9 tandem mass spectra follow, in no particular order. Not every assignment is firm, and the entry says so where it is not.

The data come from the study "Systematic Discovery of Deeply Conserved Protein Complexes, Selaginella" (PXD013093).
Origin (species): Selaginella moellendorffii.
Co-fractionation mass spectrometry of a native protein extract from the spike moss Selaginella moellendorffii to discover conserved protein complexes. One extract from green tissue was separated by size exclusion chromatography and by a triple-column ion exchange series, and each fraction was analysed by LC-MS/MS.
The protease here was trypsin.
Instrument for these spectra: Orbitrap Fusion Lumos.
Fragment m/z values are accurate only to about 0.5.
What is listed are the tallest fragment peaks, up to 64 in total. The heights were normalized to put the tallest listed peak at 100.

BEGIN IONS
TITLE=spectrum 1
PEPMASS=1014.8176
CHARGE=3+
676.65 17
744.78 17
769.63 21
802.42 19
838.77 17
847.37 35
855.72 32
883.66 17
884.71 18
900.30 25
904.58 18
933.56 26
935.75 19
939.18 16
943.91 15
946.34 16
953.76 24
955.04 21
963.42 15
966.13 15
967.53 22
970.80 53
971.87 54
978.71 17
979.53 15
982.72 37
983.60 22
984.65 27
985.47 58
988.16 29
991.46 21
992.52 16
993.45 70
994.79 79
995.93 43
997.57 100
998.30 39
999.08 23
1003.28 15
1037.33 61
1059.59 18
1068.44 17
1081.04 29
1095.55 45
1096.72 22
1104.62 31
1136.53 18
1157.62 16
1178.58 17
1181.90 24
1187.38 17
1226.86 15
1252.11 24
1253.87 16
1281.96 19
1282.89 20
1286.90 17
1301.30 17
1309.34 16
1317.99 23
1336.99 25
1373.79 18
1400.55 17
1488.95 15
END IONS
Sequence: TIRPTGSGLSPNGLGFSNEGM(diox)VNM(ox)ALMDK, probability 40% / TIRPTGSGLSPNGLGFSNEGM(ox)VNMALM(diox)DK, probability 35% / TIRPTGSGLSPNGLGFSNEGMVNM(ox)ALM(diox)DK, probability 10%
Precursor neutral mass: 3041.431 Da
Peak assignments (first sequence): y10 (1157.62), y12 +NE (1400.55), y19 2+ (1037.33), y26 2+ (1336.99), b9 (883.66), b14 2+ (676.65), b20 2+ (971.87)

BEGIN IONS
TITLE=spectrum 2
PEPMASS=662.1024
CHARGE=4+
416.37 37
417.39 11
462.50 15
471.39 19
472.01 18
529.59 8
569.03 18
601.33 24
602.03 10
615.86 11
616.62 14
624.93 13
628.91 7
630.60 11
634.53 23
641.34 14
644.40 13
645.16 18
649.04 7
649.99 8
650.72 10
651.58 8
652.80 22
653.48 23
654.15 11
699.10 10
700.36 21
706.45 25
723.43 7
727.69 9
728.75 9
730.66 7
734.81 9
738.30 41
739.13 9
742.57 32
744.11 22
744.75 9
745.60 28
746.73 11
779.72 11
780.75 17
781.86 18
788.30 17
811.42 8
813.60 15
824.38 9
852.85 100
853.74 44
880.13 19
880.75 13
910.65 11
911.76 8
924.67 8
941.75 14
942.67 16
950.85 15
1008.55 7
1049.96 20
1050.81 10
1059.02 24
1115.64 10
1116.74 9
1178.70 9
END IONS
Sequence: TKKPVLIAESYGGDDEPVDTILQR with an M+1 precursor, probability 99%
Mods: none | Elemental formula: C116H190N30O40 | Share of listed intensity explained: 29% | Bond coverage: 8 of 23 | Precursor neutral mass: 2644.380 Da (M+1 peak)
Peak assignments: y3 +LQR (416.37), y4 +I (529.59), y5 +T (630.60), y6 +D (745.60), y8 +PV (941.75), b7 (780.75), b14 2+ (730.66), b15 2+ +D (788.30), b16 2+ +E (852.85), b18 2+ +PV (950.85), b20 2+ +DT (1059.02), y3 iso1 (417.39), y6 iso1 (746.73)

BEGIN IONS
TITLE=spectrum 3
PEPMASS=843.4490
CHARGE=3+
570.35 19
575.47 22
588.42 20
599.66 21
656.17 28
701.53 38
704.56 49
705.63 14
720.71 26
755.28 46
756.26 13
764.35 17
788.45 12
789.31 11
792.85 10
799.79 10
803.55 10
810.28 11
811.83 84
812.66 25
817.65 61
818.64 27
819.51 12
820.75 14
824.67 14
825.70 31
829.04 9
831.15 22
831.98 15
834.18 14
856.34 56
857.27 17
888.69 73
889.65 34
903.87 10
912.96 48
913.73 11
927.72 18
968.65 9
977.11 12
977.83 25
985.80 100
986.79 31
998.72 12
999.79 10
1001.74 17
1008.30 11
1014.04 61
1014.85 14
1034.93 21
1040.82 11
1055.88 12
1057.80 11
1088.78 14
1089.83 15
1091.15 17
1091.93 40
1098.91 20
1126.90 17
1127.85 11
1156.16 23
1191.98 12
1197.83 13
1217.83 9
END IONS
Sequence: QALAASNASLAQALESIALEDLEAK with an M+1 precursor, probability 55% / QALAASN(deam)ASLAQALESIALEDLEAK, probability 30% / Q(deam)ALAASNASLAQALESIALEDLEAK, probability 10%
Source protein: Uncharacterized protein (SELMODRAFT_119044, D8SJW5) | Location: 30-54 | Taxon: Selaginella moellendorffii | Precursor neutral mass: 2527.325 Da (M+1 peak)
Peak assignments (first sequence): y5 (575.47), y6 +E (704.56), y7 +L (817.65), y8 +A (888.69), y9 +I (1001.74), y10 +S (1088.78), y11 +E (1217.83), y13 2+ +AL (701.53), b11 (998.72), b13 +QA (1197.83), b13 2+ (599.66), b14 2+ +L (656.17), b15 2+ +E (720.71), b16 2+ +S (764.35), b17 2+ +I (820.75), b18 2+ +A (856.34), b19 2+ +L (912.96), b20 2+ +E (977.11), b21 2+ +D (1034.93), b16-H2O 2+ (755.28), b17-H2O 2+ (811.83), b10 or y18-H2O 2+ (927.72), y6 iso1 (705.63), y7 iso1 (818.64), y8 iso1 (889.65)

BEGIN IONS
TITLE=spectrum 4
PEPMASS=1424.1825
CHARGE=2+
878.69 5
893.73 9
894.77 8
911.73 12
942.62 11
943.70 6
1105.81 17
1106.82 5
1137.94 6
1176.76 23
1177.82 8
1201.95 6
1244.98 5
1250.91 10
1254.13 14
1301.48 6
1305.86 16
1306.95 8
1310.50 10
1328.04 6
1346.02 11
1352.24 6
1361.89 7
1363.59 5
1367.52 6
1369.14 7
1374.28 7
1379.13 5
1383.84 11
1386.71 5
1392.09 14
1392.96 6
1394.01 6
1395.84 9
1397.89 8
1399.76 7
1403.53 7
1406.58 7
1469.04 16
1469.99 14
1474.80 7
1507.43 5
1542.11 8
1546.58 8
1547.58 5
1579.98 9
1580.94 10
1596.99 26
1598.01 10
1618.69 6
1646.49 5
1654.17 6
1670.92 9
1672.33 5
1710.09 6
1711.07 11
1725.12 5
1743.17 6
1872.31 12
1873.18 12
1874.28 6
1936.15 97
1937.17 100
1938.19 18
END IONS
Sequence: GVAIGNGLTQPEIQYEAYGDYALEM(ox)K with an M+1 precursor, probability 85%
Mods: oxidation on M25 | Elemental formula: C126H192N30O43S | Share of listed intensity explained: 64% | Bond coverage: 10 of 25 | Precursor neutral mass: 2846.350 Da (M+1 peak)
Peak assignments: y8 (942.62), y9 +Y (1105.81), y10 +A (1176.76), y11 +E (1305.86), y12 +Y (1469.04), y13 +Q (1596.99), y14 +I (1710.09), y16 +PE (1936.15), y23 2+ (1310.50), y24 2+ +A (1346.02), b10 (911.73), b12 +PE (1137.94), b13 +I (1250.91), b14 +Q (1379.13), b15 +Y (1542.11), b16 +E (1670.92), y13-NH3 (1579.98), b10-H2O (893.73), b14-NH3 (1361.89), b16-NH3 (1654.17), b17-NH3 (1725.12), y8 iso1 (943.70), y9 iso1 (1106.82), y10 iso1 (1177.82), y11 iso1 (1306.95), y12 iso1 (1469.99), y13-NH3 iso1 (1580.94), y13 iso1 (1598.01), y16 iso1 (1937.17)

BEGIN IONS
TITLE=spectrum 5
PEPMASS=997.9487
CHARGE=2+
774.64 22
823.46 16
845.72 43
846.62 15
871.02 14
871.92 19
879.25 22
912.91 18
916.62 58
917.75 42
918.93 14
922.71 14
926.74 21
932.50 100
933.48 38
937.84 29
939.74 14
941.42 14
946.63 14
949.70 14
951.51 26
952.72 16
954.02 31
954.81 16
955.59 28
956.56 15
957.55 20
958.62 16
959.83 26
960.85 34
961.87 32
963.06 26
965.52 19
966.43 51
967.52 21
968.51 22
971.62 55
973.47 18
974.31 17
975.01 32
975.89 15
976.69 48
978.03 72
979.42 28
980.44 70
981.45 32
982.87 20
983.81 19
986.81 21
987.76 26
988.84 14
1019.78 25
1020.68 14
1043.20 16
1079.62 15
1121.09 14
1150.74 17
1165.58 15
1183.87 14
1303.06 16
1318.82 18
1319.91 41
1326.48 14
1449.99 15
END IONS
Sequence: AEDTEM(ox)EDAAAAADVITGAK, probability 35%
Precursor neutral mass: 1993.883 Da
Peak assignments: y8 (774.64), y9 +A (845.72), y10 +A (916.62), y11 +A (987.76), y15 (1449.99), b10 (1079.62), b11 +A (1150.74), y9 iso1 (846.62), y10 iso1 (917.75), y11 iso1 (988.84)

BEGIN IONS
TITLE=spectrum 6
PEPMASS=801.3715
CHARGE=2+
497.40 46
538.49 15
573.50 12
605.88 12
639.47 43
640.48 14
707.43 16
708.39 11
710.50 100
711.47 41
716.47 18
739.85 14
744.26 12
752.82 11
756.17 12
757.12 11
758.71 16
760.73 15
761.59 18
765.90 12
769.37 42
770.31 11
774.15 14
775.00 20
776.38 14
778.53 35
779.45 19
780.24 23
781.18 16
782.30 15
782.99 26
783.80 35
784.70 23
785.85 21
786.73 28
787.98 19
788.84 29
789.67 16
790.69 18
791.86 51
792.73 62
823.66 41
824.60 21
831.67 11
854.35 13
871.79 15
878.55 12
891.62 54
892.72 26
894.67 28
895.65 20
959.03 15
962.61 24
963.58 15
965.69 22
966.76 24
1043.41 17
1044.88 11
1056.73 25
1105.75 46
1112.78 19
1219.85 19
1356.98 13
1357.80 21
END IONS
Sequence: LMDEM(ox)AAIATEAYR with an M+1 precursor, probability 95%
Mods: oxidation on M5 | Elemental formula: C67H109N17O24S2 | Share of listed intensity explained: 40% | Bond coverage: 7 of 13 | Precursor neutral mass: 1600.728 Da (M+1 peak)
Peak assignments: y4 (538.49), y5 +T (639.47), y6 +A (710.50), y7 +I (823.66), y8 +A (894.67), y9 +A (965.69), y10 +M(ox) (1112.78), b6 (707.43), b7 +A (778.53), b8 +I (891.62), b9 +A (962.61), prec-H2O 2+ (791.86), y5 iso1 (640.48), y6 iso1 (711.47), b7 iso1 (779.45), y7 iso1 (824.60), b8 iso1 (892.72), y8 iso1 (895.65), b9 iso1 (963.58)

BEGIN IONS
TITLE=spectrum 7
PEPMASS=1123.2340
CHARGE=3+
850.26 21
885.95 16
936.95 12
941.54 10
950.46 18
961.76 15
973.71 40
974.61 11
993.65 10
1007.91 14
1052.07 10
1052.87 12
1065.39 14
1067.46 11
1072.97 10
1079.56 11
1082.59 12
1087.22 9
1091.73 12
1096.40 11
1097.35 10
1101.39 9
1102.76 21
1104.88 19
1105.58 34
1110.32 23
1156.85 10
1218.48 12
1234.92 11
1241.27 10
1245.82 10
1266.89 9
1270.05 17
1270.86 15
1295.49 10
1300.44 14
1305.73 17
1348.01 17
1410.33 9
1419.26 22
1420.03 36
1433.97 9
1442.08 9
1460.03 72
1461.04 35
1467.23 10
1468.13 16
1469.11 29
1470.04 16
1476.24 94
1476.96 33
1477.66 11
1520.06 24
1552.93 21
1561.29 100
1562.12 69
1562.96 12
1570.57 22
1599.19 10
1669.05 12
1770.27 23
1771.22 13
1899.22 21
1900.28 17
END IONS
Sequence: FGLSADILGVEEDLPAAAEPAAEEAAADILSTPL with an M+1 precursor, probability 60%
Precursor neutral mass: 3366.680 Da (M+1 peak)
Peak assignments: y15 (1469.11), y17 +AE (1669.05), b10 (973.71), b11 +E (1102.76), b14 +EDL (1460.03), b17 2+ +PAA (850.26), b18 +A (1770.27), b18 2+ (885.95), b19 +E (1899.22), b19 2+ (950.46), b26 2+ (1270.05), b10 iso1 (974.61), b14 iso1 (1461.04), y15 iso1 (1470.04), b18 iso1 (1771.22), b19 iso1 (1900.28)

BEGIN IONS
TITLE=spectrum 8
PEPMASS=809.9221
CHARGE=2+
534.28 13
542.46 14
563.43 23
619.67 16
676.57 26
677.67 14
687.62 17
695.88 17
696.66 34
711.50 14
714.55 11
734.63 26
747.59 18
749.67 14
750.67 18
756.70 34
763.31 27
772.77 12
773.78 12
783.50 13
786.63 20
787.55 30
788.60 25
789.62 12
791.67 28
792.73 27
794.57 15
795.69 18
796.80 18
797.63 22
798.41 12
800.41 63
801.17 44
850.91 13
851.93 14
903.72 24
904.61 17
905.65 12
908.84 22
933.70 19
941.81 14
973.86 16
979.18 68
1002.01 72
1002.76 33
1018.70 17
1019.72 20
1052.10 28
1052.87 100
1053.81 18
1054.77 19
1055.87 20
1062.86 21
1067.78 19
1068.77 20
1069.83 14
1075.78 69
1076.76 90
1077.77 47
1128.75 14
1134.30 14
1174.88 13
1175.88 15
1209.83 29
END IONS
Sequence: ILTDVGDVQIQEMR with an M+2 precursor, probability 99%
Mods: none | Elemental formula: C68H117N19O24S | Share of listed intensity explained: 23% | Bond coverage: 6 of 13 | Precursor neutral mass: 1617.830 Da (M+2 peak)
Peak assignments: y4 (563.43), y5 +I (676.57), y7 +VQ (903.72), y8 +D (1018.70), y9 +G (1075.78), y10 +V (1174.88), b5 (542.46), b7 +GD (714.55), b9 +VQ (941.81), b10 +I (1054.77), y6-NH3 (787.55), b8-H2O (795.69), prec-H2O 2+ (800.41), y5 iso1 (677.67), y7 iso1 (904.61)

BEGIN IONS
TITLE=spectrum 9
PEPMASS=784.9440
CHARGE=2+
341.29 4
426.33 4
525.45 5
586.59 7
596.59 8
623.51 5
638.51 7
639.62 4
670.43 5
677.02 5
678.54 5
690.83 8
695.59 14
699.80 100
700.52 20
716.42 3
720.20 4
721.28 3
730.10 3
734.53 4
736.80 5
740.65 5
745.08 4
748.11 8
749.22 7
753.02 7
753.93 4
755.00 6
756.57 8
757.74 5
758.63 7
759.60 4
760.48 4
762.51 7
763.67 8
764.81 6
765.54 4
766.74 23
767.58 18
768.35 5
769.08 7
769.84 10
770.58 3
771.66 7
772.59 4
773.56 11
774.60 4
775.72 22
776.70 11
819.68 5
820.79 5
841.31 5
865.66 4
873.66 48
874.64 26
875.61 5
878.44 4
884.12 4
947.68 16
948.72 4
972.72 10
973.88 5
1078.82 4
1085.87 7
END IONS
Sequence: AVPSQLVPVSDATKR with an M+1 precursor, probability 98%
Mods: none | Elemental formula: C68H118N20O22 | Share of listed intensity explained: 38% | Bond coverage: 4 of 14 | Precursor neutral mass: 1567.873 Da (M+1 peak)
Peak assignments: y8 (873.66), y9 +V (972.72), y10 +L (1085.87), y13 2+ +PSQ (699.80), b6 (596.59), b7 +V (695.59), y7-H2O (758.63), b7-NH3 (678.54), prec-H2O 2+ (775.72), y9 iso1 (973.88)